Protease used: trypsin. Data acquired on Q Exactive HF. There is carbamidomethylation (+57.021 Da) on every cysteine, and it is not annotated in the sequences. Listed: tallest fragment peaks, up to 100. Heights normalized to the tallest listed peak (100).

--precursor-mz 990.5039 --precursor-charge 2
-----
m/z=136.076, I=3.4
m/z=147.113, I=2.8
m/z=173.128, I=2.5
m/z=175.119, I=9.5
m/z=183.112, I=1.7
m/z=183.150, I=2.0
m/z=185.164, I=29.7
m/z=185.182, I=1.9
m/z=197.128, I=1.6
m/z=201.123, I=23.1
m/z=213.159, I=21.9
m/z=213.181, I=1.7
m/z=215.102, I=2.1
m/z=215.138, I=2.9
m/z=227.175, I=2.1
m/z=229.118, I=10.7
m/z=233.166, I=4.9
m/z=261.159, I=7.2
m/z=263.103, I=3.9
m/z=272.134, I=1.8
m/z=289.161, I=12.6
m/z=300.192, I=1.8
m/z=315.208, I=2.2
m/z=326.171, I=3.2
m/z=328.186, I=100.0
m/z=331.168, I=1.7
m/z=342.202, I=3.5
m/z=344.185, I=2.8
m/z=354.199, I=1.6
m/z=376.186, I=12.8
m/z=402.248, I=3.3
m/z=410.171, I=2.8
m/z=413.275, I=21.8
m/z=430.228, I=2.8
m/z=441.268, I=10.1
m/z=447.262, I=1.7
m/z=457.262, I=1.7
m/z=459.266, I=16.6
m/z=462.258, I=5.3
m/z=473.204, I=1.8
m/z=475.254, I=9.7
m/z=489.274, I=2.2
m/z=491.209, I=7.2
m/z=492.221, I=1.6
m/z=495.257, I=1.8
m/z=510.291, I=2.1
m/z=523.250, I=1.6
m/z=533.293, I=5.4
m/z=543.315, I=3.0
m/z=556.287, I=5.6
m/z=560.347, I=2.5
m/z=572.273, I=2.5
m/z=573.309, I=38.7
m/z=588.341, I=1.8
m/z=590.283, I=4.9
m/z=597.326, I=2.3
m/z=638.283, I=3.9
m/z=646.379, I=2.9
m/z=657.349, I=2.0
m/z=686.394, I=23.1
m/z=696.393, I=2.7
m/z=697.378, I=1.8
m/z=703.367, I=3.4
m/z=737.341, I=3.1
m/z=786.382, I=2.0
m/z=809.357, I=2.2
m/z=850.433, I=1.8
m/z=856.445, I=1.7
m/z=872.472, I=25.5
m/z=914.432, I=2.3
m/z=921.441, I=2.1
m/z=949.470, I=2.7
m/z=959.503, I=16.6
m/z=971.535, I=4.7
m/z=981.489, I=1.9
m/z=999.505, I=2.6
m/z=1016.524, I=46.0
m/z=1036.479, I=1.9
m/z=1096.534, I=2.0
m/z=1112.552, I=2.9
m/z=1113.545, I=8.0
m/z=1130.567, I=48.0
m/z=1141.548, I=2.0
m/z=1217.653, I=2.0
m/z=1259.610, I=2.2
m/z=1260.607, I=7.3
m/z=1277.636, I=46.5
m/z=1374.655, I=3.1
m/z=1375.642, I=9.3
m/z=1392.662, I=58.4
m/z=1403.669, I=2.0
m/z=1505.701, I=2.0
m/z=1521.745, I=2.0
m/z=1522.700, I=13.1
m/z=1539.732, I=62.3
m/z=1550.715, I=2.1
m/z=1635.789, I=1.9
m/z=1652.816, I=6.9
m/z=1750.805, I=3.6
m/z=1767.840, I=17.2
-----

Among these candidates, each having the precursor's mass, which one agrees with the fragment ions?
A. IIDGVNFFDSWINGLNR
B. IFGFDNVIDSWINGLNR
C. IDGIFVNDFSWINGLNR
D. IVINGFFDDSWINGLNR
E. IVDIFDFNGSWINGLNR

Selected: E, IVDIFDFNGSWINGLNR. b and y ions that find a matching peak: 11 for A, 10 for B, 10 for C, 11 for D and 22 for E.

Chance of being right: 99%
Matched peaks: y1 175.119; a2 185.164; internal-DI-CO 201.123; b2 213.159; internal-VD 215.102; internal-DI 229.118; internal-IF-CO 233.166; internal-IF 261.159; internal-FD 263.103; y2-NH3 272.134; y2 289.161; a3 300.192; b3 328.186; internal-DIF 376.186; y3 402.248; internal-FDF 410.171; a4 413.275; b4 441.268; y4 459.266; internal-VDIF 475.254; internal-DIFD 491.209; internal-IFDF 523.250; y5-NH3 556.287; a5 560.347; y5 573.309; b5 588.341; y6 686.394; b6 703.367; b7 850.433; y7 872.472; y8 959.503; parent-H2O^2+ 981.489; y9-NH3 999.505; y9 1016.524; y10-H2O 1112.552; y10-NH3 1113.545; y10 1130.567; y11-NH3 1260.607; y11 1277.636; y12-H2O 1374.655; y12-NH3 1375.642; y12 1392.662; b13 1521.745; y13-NH3 1522.700; y13 1539.732; y14-NH3 1635.789; y14 1652.816; y15-NH3 1750.805; y15 1767.840